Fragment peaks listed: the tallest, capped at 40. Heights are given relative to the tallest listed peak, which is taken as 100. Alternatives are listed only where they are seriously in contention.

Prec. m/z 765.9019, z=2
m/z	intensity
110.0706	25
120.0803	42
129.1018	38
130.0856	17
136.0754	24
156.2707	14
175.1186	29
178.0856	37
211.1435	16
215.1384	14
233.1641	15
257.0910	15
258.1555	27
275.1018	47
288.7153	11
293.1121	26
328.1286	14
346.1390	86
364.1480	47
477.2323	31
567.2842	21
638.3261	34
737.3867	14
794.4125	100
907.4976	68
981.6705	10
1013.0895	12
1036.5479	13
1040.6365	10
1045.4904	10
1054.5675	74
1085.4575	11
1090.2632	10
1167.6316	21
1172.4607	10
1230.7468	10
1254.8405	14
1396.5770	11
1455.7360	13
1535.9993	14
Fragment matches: 175.1186 y1 +R, 567.2842 y5, 638.3261 y6 +A, 907.4976 y9 +LGV, 1054.5675 y10 +F, 293.1121 b2 +[Acetyl]-YS, 364.1480 b3 +A, 477.2323 b4 +L, 737.3867 b6 +FL, 794.4125 b7 +G, 258.1555 y2-H2O, 1036.5479 y10-H2O, 275.1018 b2-H2O, 346.1390 b3-H2O, 178.0856 a1, 120.0803 Imm-F, 136.0754 Imm-Y
Rank 1: [Acetyl]-YSALFLGVAYGATR (prob. 99%)
Elemental formula: C72H107N17O20 | Calculated mass: 1529.7878 Da | Precursor error: +0.9 ppm | Intensity explained: 68% | Source protein: ATP synthase F(0) complex subunit e, mitochondrial (ATP5ME, P56385) | Observed mass: 1529.789 Da

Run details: Species: Homo sapiens. Conditions of this sample: clinical group: histologically normal; time: adult; material: heart; extract: SDS-PAGE gel protein fractionation; method: gel fractionation, LTQ Orbitrap Elite; fraction: 22. Proteolysis: trypsin. Fragmentation by HCD.